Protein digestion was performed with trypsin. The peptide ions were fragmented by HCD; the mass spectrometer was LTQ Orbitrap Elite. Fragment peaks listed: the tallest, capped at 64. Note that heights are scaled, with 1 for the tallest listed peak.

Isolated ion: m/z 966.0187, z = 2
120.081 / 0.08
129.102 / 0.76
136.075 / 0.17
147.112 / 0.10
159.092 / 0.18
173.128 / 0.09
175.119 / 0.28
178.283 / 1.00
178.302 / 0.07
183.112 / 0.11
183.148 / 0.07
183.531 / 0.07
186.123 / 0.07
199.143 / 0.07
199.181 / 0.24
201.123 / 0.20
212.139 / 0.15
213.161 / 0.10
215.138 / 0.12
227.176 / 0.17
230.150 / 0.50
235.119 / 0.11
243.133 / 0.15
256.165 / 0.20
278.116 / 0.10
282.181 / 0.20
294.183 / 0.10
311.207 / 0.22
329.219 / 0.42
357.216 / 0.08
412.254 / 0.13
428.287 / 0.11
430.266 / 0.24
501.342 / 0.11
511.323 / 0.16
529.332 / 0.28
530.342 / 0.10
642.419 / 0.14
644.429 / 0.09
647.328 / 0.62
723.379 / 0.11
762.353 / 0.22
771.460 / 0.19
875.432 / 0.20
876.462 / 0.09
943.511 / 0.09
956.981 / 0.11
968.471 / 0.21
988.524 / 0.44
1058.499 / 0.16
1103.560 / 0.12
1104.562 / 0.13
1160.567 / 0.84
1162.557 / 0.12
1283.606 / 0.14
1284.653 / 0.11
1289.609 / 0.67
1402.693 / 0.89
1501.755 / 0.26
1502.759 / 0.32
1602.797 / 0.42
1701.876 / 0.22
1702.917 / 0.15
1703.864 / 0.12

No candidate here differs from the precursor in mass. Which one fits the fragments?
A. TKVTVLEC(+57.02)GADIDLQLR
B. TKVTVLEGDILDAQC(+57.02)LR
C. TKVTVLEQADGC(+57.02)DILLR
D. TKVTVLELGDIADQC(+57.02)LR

B fits best.

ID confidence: 0.99
Annotated peaks: 173.128 is int(VT-CO), 175.119 is y1, 183.112 is int(VT-H2O), 199.181 is int(IL-CO), 201.123 is int(VT), 212.139 is b2-H2O, 213.161 is int(VL), 215.138 is int(LE-CO), 227.176 is int(IL), 230.150 is b2, 243.133 is int(LE), 311.207 is b3-H2O, 329.219 is b3, 412.254 is b4-H2O, 428.287 is int(KVTV), 430.266 is b4, 501.342 is a5, 511.323 is b5-H2O, 529.332 is b5, 642.419 is b6, 647.328 is y5, 762.353 is y6, 771.460 is b7, 875.432 is y7, 943.511 is b9, 988.524 is y8, 1103.560 is y9, 1104.562 is y9 isotope, 1160.567 is y10, 1289.609 is y11, 1402.693 is y12, 1501.755 is y13, 1502.759 is y13 isotope, 1602.797 is y14, 1701.876 is y15